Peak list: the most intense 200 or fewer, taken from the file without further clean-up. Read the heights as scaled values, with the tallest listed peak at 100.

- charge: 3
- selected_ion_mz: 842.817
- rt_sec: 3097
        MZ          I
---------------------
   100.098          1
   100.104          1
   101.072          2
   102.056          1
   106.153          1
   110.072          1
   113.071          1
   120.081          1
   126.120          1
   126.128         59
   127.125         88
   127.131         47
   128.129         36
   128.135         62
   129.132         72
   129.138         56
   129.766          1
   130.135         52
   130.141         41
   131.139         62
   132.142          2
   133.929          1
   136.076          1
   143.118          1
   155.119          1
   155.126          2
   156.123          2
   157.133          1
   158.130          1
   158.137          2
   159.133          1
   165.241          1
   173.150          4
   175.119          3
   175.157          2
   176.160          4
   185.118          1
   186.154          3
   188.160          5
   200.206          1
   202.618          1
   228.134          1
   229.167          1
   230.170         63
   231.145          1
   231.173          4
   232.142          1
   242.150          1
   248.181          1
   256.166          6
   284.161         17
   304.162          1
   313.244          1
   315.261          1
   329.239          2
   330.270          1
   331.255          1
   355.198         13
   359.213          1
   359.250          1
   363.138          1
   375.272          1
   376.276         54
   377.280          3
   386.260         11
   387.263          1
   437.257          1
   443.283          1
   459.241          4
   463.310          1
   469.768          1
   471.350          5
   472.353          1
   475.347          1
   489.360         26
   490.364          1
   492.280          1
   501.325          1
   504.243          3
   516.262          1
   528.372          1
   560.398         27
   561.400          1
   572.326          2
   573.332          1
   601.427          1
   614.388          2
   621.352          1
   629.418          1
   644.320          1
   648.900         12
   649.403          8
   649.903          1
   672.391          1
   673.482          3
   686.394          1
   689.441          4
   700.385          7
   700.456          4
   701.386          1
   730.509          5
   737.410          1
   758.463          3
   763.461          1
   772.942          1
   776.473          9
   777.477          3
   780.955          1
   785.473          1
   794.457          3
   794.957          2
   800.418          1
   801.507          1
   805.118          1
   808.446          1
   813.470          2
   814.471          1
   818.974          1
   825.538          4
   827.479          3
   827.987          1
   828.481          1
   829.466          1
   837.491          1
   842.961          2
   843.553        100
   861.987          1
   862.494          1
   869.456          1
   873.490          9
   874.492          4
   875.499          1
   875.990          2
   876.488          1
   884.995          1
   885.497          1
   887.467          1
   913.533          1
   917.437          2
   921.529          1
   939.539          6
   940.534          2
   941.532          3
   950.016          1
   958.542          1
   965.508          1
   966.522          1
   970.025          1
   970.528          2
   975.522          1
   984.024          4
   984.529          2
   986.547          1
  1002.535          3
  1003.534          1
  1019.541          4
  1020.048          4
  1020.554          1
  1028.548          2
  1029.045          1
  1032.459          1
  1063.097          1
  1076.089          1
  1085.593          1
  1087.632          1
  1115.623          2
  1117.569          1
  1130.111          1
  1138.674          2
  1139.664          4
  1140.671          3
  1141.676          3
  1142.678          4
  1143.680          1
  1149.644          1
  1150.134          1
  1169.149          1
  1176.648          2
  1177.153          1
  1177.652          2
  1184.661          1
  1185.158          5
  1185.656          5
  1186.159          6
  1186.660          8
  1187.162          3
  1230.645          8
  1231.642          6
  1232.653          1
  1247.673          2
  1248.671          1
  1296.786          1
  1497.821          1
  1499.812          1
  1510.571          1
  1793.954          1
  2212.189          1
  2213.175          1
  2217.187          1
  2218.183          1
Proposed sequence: LK[TMT6plex]GTEDELDK[TMT6plex]YSEALK[TMT6plex] (very strong)
Mods: a TMT 6/10/11-plex tag on K2, a TMT 6/10/11-plex tag on K10 and a TMT 6/10/11-plex tag on K16
Intensity explained: 72%
Bonds covered: 15 of 15
Neutral mass: 2525.429 Da
Annotated peaks: 376.276 -> y1 | 489.360 -> y2 | 560.398 -> y3 | 689.441 -> y4 | 776.473 -> y5 | 939.539 -> y6 | 1296.786 -> y7 | 648.900 -> y7++ | 827.479 -> y10++ | 884.995 -> y11++ | 1028.548 -> y14++ | 805.118 -> y15+++ | 471.350 -> b2 | 528.372 -> b3 | 629.418 -> b4 | 758.463 -> b5 | 873.490 -> b6 | 1002.535 -> b7 | 1115.623 -> b8 | 1230.645 -> b9 | 794.457 -> b10++ | 875.990 -> b11++ | 984.024 -> b13++ | 1019.541 -> b14++ | 1076.089 -> b15++ | 359.250 -> y1-NH3 | 921.529 -> y6-H2O | 601.427 -> a4 | 737.410 -> internal-K[TMT6plex]YSE | 102.056 -> imm(E) | 136.076 -> imm(Y) | 230.170 -> tag ion | 126.120 -> tag reporter | 126.128 -> tag reporter | 127.125 -> tag reporter | 127.131 -> tag reporter | 128.129 -> tag reporter | 128.135 -> tag reporter | 129.132 -> tag reporter | 129.138 -> tag reporter | 130.135 -> tag reporter | 130.141 -> tag reporter | 131.139 -> tag reporter | 132.142 -> tag reporter isotope | 231.173 -> tag ion isotope | 377.280 -> y1 isotope | 472.353 -> b2 isotope | 490.364 -> y2 isotope | 561.400 -> y3 isotope | 649.403 -> y7++ isotope | 649.903 -> y7++ 2nd isotope | 777.477 -> y5 isotope | 794.957 -> b10++ isotope | 827.987 -> y10++ isotope | 828.481 -> y10++ 2nd isotope | 874.492 -> b6 isotope | 875.499 -> b6 2nd isotope | 876.488 -> b11++ isotope | 885.497 -> y11++ isotope | 984.529 -> b13++ isotope | 1003.534 -> b7 isotope | 1020.048 -> b14++ isotope | 1020.554 -> b14++ 2nd isotope | 1029.045 -> y14++ isotope | 1231.642 -> b9 isotope | 1232.653 -> b9 2nd isotope

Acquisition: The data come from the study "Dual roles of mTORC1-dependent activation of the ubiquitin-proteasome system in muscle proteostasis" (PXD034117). The sample analysed here came from Mus musculus. Sample details: material: skeletal muscle. Digestion was done with trypsin. The instrument was Q Exactive HF.